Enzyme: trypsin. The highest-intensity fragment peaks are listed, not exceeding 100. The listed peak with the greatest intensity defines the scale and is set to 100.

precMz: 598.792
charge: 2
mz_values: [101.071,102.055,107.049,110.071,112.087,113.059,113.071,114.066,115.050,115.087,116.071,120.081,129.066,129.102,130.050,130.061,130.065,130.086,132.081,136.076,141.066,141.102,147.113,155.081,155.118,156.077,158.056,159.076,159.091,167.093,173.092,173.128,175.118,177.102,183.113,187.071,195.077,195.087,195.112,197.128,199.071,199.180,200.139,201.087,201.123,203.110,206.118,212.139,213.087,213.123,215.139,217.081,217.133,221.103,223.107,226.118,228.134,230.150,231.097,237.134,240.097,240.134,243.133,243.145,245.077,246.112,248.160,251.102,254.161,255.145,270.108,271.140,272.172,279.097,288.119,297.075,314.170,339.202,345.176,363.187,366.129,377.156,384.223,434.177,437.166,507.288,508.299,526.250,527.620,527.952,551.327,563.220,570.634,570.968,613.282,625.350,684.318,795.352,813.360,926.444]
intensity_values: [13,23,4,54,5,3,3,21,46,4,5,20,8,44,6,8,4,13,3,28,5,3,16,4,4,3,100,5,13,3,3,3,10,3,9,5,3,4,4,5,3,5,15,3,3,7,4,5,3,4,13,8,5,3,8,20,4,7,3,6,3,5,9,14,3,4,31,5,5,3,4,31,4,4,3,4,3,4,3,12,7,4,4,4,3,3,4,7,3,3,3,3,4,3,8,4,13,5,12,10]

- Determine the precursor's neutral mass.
  Neutral mass: 1195.569 Da; formula: (m/z − 1.00728) × 2.

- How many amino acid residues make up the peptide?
  Number of residues: 10.

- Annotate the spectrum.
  {"102.055": "imm. E", "129.102": "y1-18", "130.061": "a1", "130.086": "y1-17", "136.076": "imm. Y", "147.113": "y1", "158.056": "b1", "230.150": "y2-18", "243.145": "a2", "248.160": "y2", "270.108": "internal EAS-18", "271.140": "b2", "288.119": "internal EAS", "314.170": "internal LEA", "345.176": "y3-18", "363.187": "y3", "366.129": "internal SYD", "384.223": "b3", "437.166": "internal ASYD", "526.250": "y4", "613.282": "y5", "684.318": "y6", "795.352": "y7-18", "813.360": "y7", "926.444": "y8"}

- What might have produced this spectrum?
  [Carbamyl]-NILEASYDTK
How sure: strong